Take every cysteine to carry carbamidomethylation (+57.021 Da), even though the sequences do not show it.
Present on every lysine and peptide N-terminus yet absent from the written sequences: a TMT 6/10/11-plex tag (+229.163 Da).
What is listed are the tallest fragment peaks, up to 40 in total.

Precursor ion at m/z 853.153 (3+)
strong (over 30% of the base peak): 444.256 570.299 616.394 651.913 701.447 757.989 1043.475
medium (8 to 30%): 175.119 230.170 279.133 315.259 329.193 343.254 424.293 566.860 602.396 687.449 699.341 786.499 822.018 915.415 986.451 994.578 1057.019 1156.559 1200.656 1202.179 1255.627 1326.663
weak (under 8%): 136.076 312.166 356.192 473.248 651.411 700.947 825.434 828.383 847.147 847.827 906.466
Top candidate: LFKPTSVAVIGASEEPGSPGR 99%
Modifications: only the fixed ones; Chemical formula: C109[13C]8H191N27[15N]2O34; Calculated monoisotopic mass: 2556.4317 Da; Measured neutral mass: 2556.437 Da
Annotation:
701.447,b9^2
651.913,b8^2
570.299,y6
1043.475,y11
757.989,b10^2
616.394,b7^2
1156.559,y12
230.170,cleaved tag
786.499,b11^2
343.254,b1
822.018,b12^2
915.415,y9
699.341,y7
424.293,b3^2
566.860,b6^2
329.193,y3
994.578,b15^2
986.451,y10
175.119,y1
315.259,a1
1255.627,y13
1326.663,y14
828.383,y8
473.248,y5
312.166,y3-17
847.147,precursor-18^3

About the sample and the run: Sample origin: Oceanidesulfovibrio marinus. The sample: run type: fraction series; strain: CS1; material: cells. Proteins were proteolysed with trypsin. The spectra come from Q Exactive Plus, and fragmentation was by HCD.